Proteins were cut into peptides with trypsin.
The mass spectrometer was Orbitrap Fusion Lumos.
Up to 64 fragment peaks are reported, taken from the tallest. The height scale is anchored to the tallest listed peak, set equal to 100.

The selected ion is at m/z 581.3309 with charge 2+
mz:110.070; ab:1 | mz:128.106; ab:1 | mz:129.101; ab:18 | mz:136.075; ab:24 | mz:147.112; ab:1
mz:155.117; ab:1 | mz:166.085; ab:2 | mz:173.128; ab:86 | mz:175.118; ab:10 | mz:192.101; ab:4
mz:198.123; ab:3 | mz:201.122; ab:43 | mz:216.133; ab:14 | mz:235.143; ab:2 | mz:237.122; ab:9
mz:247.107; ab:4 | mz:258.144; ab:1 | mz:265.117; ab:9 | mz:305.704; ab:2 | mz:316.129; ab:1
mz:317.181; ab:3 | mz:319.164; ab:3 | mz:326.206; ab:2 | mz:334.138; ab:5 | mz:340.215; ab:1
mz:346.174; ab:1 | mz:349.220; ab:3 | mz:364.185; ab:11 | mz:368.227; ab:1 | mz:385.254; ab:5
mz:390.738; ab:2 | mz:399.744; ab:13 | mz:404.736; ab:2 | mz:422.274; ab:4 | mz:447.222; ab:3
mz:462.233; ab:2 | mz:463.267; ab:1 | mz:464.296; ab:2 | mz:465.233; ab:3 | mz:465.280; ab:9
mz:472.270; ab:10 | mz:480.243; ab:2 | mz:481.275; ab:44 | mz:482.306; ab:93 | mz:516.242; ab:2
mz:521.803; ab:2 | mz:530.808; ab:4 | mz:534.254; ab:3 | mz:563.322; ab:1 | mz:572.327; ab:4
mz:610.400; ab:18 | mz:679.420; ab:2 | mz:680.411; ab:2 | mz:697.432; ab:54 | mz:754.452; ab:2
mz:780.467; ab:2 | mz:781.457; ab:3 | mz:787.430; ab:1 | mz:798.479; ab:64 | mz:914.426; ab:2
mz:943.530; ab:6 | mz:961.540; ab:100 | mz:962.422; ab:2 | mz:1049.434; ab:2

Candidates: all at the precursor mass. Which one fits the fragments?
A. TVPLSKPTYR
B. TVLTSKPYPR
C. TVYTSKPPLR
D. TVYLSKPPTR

C
Matched b and y ions: 5 for A, 5 for B, 15 for C and 8 for D.

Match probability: 99%
Peak labels:
y8: 961.54
y4: 482.31
a2: 173.13
y7: 798.48
y6: 697.43
y8(2+): 481.28
b2: 201.12
imm Y: 136.08
y5: 610.40
int. SK: 216.13
y7(2+): 399.74
b3: 364.19
y1: 175.12
y8-18(2+): 472.27
int. YT: 265.12
y4-17: 465.28
int. YT-28: 237.12
y8-18: 943.53
y3: 385.25
precursor-18(2+): 572.33
y9(2+): 530.81
int. YT-18: 247.11
int. TSK: 317.18
y7-17: 781.46
b5-18: 534.25
y6(2+): 349.22
b4-18: 447.22
int. SK-18: 198.12
b4: 465.23
int. YTSK: 480.24
y5(2+): 305.70
y7-18: 780.47
y4-18: 464.30
y7-18(2+): 390.74
y9-18(2+): 521.80
y6-17: 680.41
y6-18: 679.42
b3-18: 346.17
y3-17: 368.23
y6-18(2+): 340.22